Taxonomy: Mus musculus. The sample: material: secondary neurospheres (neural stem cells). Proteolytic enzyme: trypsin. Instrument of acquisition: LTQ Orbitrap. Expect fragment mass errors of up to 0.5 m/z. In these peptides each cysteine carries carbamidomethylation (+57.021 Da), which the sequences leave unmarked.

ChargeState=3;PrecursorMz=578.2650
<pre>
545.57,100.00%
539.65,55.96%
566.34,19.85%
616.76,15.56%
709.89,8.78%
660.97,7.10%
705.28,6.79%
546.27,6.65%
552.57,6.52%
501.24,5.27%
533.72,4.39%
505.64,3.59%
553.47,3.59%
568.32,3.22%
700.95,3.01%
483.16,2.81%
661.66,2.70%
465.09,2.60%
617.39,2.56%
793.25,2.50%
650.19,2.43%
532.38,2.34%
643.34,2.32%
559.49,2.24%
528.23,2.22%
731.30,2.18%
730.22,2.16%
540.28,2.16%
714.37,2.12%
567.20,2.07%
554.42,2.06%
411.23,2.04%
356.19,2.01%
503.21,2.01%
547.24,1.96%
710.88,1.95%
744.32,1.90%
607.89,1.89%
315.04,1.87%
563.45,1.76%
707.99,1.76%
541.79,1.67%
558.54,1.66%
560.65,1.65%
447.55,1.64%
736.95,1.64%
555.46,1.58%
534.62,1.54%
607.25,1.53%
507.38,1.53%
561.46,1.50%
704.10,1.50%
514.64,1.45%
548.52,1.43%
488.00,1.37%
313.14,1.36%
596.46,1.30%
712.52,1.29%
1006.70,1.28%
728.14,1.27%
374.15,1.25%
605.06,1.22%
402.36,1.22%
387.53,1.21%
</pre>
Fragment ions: {"y5": 705.28, "y8 2+ +NSV": 503.21, "y10 2+ +QV": 616.76, "b6": 501.24, "y12-H3PO4 2+": 660.97, "b6-H2O": 483.16, "y12 2+ or b14 2+": 709.89, "precursor-H3PO4 3+": 545.57}
Candidates, best first:
1. GGSISVQVNSVKFDS[+79.9663]E (65%)
2. GGSISVQVNS[+79.9663]VKFDSE (30%)
Species: Mus musculus
Precursor neutral mass: 1731.773 Da